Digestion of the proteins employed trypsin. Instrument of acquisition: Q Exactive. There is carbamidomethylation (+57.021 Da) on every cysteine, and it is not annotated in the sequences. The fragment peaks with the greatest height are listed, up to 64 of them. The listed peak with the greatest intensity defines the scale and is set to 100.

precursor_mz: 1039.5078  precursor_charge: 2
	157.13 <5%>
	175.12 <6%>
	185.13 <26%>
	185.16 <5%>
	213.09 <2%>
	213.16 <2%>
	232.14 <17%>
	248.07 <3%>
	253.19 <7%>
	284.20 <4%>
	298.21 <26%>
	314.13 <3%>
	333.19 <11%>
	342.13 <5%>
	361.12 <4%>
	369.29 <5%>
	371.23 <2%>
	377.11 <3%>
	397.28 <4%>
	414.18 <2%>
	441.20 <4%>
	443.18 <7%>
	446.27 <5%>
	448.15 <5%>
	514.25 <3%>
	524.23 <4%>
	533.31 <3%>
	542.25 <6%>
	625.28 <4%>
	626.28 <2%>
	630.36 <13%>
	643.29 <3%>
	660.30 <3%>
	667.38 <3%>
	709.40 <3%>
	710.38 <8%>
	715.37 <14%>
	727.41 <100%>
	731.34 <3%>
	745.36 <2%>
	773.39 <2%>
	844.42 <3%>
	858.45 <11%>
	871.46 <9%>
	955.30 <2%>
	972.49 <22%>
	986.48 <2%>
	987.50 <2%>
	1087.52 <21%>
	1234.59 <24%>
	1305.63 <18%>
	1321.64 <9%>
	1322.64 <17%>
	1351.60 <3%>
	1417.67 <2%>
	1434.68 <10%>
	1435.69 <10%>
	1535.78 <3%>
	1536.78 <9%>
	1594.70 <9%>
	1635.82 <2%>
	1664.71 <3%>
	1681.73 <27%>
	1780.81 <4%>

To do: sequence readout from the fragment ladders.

The precursor ion at m/z 1039.5078 carries charge 2+, so its neutral mass is 2077.001 Da.

Reading from the C-terminal end, the y series starts at water plus a proton (19.018):
y1 175.12: +156.10 = R
y2 232.14: +57.02 = G
y3 333.19: +101.05 = T
y4 446.27: +113.08 = L/I
y5 533.31: +87.04 = S
y6 630.36: +97.05 = P
y7 727.41: +97.05 = P
y8 858.45: +131.04 = M
y9 972.49: +114.04 = N
y10 1087.52: +115.03 = D
y11 1234.59: +147.07 = F
y12 1305.63: +71.04 = A
y13 1434.68: +129.05 = E
y14 1594.70: +160.02 = C(+57.02)
y15 1681.73: +87.03 = S
y16 1780.81: +99.08 = V
Intact peptide (MH+) less the final y ion: 297.20 = a gap of unknown composition

For the b series, read from the N-terminus and start from a proton (1.007):
b2 185.13: +184.12 = a gap, perhaps A + L/I
b3 298.21: +113.08 = L/I
b4 397.28: +99.07 = V
b 773.39: +376.11 = a gap of unknown composition
b 844.42: +71.03 = A
b 1351.60: +507.18 = a gap of unknown composition

These steps get as far as [184.12 Da]LVSCEAFDNMPPSLTGR, leaving the gaps open. Each L may be isoleucine.

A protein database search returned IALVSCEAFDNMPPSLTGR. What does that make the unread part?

184.12 Da is IA, whose residues add up to 184.121.
Calculated mass 2076.997 Da; observed 2077.001 Da.

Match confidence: 99%
Annotated peaks:
- y7, 727.41
- y15, 1681.73
- b2, 185.13
- b3, 298.21
- y11, 1234.59
- y9, 972.49
- y10, 1087.52
- y12, 1305.63
- y2, 232.14
- y6, 630.36
- y3, 333.19
- y8, 858.45
- y13, 1434.68
- y14, 1594.70
- y7-NH3, 710.38
- y1, 175.12
- y4, 446.27
- internal SCEA, 448.15
- a4, 369.29
- internal LV-CO, 185.16
- a2, 157.13
- y16, 1780.81
- internal ALV, 284.20
- internal CEA, 361.12
- b4, 397.28
- b12, 1351.60
- internal SC, 248.07
- y15-NH3, 1664.71
- internal SCE, 377.11
- y7-H2O, 709.40
- y5, 533.31
- b8, 844.42
- internal ALVS, 371.23
- internal LV, 213.16
- b7, 773.39
Probably co-isolated: TPDEVTISFTDGVPTGLDGR (2+), giving b3 314.13, b4 443.18, b5 542.25, b6 643.29, y7 715.37, y9 871.46, y10 986.48, y13 1321.64